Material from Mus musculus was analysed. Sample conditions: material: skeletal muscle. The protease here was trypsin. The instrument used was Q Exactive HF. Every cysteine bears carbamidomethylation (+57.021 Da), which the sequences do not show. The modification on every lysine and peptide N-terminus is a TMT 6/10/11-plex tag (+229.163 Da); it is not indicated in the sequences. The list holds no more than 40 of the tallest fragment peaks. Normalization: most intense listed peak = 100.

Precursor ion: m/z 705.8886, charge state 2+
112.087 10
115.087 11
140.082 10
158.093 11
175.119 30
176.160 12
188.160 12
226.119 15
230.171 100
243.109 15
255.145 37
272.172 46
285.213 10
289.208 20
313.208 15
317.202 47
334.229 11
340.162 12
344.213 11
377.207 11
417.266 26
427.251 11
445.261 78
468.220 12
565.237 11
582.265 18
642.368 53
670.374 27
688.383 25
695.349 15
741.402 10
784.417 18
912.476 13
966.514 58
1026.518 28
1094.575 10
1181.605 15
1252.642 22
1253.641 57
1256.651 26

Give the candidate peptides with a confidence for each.
SQPQNQNIPR, 0.99

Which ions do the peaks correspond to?
- imm. R-NH3, 112.087
- y1-NH3, 158.093
- y1, 175.119
- internal-QP, 226.119
- intact tag, 230.171
- internal-QN, 243.109
- y2-NH3, 255.145
- y2, 272.172
- a1, 289.208
- b1, 317.202
- internal-PQN, 340.162
- a2, 417.266
- b2-H2O, 427.251
- b2, 445.261
- internal-QPQN, 468.220
- internal-PQNQN, 582.265
- b4, 670.374
- internal-PQNQNI, 695.349
- y6, 741.402
- b5, 784.417
- b6, 912.476
- y8, 966.514
- b7, 1026.518
- y9, 1094.575

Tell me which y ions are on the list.
y1, y2, y6, y8 and y9.